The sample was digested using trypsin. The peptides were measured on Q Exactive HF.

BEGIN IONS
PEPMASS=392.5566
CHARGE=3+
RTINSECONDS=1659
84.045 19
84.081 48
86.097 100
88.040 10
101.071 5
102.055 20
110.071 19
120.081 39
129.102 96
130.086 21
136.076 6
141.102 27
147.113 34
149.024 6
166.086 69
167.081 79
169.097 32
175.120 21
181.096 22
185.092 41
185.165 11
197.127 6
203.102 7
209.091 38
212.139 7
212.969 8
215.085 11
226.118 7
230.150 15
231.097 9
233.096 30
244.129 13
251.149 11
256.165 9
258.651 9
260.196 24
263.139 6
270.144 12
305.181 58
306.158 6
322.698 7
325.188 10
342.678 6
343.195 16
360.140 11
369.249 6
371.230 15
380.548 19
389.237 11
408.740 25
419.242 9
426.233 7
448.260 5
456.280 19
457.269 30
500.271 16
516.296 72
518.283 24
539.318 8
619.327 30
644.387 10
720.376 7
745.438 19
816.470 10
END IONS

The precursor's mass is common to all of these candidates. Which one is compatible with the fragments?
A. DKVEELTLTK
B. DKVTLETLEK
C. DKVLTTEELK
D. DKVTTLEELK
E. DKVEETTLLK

Candidate C. Tally of matched b and y ions: 3 for A, 5 for B, 9 for C, 6 for D and 4 for E.

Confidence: secure
Interpreted peaks: 84.045 is E-H2O immonium | 84.081 is K-NH3 immonium | 86.097 is L/I immonium | 88.040 is a1 | 102.055 is E immonium | 129.102 is y1-H2O | 130.086 is y1-NH3 | 147.113 is y1 | 226.118 is b2-H2O | 244.129 is b2 | 260.196 is y2 | 325.188 is b3-H2O | 343.195 is b3 | 360.140 is int TEE | 371.230 is y3-H2O | 389.237 is y3 | 456.280 is b4 | 500.271 is y4-H2O | 518.283 is y4 | 539.318 is b5-H2O | 619.327 is y5 | 720.376 is y6
Likely interfering peptide: EMPATKPLMR/3 at m/z 391.88, with 175.120 is y1 | 306.158 is y2 | 419.242 is y3 | 516.296 is y4 | 644.387 is y5 | 745.438 is y6 | 816.470 is y7